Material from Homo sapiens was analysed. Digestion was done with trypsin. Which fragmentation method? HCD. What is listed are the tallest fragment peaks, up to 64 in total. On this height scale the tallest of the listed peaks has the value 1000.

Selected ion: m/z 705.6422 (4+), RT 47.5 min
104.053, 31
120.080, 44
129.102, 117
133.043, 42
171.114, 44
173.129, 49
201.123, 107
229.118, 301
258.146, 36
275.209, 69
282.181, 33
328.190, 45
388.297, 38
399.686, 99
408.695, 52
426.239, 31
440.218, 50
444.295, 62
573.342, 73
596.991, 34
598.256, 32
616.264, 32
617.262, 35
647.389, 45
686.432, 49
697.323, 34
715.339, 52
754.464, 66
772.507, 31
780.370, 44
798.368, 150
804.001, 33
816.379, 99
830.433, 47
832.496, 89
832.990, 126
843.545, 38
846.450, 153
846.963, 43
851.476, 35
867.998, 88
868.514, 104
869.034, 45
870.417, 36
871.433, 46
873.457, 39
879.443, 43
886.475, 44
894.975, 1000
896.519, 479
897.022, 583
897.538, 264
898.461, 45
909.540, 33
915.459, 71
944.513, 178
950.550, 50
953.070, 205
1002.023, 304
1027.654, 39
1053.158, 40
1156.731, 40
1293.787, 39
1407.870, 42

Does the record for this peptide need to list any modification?
Yes, modified as follows: acetylation on the N-terminus.

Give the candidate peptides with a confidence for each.
[Acetyl]-SKDDQVTVIGAGVTLHEALAAAELLKK (confidence 0.99)

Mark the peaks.
y2: 275.209
y3: 388.297
y7: 772.507
y8: 843.545
y10: 1027.654
y12: 1293.787
y12++: 647.389
y14++: 754.464
y15++: 804.001
y16++: 832.496
y17++: 867.998
y18++: 896.519
y19++: 953.070
b2: 258.146
b5: 616.264
b6: 715.339
b7: 816.379
b7++: 408.695
b8: 915.459
y1-H2O: 129.102
b5-H2O: 598.256
b6-H2O: 697.323
b7-H2O: 798.368
b7-H2O++: 399.686
y16++ iso1: 832.990
y18++ iso1: 897.022

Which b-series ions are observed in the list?
b2, b5, b6, b7 and b8.

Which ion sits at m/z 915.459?
Peak at m/z 915.459, assigned b8: the first 8 residues (SKDDQVTV), charge 1+.